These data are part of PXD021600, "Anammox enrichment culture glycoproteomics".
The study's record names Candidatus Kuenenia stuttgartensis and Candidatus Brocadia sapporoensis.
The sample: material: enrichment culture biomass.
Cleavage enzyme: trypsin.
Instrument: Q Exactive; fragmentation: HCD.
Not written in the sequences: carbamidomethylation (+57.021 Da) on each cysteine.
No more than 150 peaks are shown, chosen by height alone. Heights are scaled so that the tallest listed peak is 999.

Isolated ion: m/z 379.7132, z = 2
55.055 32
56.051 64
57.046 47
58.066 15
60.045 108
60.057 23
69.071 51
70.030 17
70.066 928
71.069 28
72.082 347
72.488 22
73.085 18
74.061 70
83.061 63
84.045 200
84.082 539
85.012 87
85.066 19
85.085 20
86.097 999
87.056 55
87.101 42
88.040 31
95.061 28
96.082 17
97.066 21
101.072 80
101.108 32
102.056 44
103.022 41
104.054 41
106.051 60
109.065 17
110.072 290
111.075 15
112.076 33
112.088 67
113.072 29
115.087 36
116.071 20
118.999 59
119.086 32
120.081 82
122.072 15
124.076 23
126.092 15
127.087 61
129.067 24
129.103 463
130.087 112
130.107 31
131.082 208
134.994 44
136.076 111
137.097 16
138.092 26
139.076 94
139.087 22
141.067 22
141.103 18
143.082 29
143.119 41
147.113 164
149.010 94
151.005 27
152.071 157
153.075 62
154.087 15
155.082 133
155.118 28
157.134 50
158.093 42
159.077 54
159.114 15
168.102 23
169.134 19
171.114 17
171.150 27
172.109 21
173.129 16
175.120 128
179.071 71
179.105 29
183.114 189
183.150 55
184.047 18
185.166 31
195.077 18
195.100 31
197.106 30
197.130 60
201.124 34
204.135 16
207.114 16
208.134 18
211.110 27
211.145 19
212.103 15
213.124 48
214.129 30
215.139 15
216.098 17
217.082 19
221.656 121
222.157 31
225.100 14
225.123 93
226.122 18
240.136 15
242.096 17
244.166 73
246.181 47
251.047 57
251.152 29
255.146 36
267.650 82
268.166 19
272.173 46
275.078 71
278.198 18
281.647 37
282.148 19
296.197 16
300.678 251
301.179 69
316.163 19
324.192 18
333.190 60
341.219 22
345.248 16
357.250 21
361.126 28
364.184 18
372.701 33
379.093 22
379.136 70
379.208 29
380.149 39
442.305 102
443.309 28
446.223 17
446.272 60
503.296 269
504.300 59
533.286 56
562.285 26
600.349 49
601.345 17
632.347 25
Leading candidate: SAPGLTGR
Probability: 95%
Formula: C31H55N11O11
Monoisotopic mass: 757.4083 Da
Explained intensity: 35%
Species: Kuenenia stuttgartiensis
Precursor neutral mass: 757.412 Da
Order not fixed by the main ion series: S1-A2, T6-G7
Fragment annotation:
a1	60.045
imm(P)	70.066
imm(P) iso1	71.069
imm(T)	74.061
imm(L/I)	86.097
imm(L/I) iso1	87.101
imm(R-NH3)	112.088
a2	131.082
b2-H2O	141.067
y1-NH3	158.093
b2	159.077
y1	175.120
y2-H2O	214.129
internal APG	226.122
internal PGL	268.166
y6^2	300.678
y6^2 iso1	301.179
y3-NH3	316.163
y3	333.190
y4	446.272
y5	503.296
y5 iso1	504.300
y6	600.349